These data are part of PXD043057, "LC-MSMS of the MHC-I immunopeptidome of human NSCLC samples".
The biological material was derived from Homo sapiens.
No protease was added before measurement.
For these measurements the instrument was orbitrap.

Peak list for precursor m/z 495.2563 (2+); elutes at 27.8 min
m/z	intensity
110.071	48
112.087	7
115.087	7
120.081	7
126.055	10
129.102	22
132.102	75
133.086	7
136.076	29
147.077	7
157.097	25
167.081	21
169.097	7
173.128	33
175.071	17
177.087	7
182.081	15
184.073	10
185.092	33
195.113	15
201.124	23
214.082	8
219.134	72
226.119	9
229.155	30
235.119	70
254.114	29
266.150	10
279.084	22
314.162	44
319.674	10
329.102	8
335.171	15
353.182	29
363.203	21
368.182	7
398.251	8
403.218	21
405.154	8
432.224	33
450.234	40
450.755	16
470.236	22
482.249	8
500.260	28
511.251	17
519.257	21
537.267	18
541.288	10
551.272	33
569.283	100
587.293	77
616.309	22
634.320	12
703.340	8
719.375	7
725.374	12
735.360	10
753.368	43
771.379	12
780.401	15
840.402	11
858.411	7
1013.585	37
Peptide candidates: {"HPPPASPSSL": "confident"}
Modified residues: none; Formula: C44H68N12O14; Error: +0.3 ppm; Cleavages seen: 5 of 9; Taxon: Homo sapiens; Measured neutral mass: 988.498 Da; Order taken from the database: H1-P2, P3-A5, P7-S8
Fragment ions:
110.071 imm. H
132.102 y1
147.077 int SS-CO
157.097 int SP-CO
167.081 int SP-H2O
169.097 int PA
175.071 int SS
185.092 int SP
195.113 int PP
201.124 y2-H2O
219.134 y2
235.119 b2
266.150 int PPA
314.162 b3-H2O
353.182 int PPAS
363.203 int PPPA
403.218 y4
450.234 int PPPAS
482.249 b5-H2O
500.260 b5
537.267 int PPASPS
569.283 b6-H2O
587.293 b6
753.368 b8-H2O
771.379 b8
840.402 b9-H2O
858.411 b9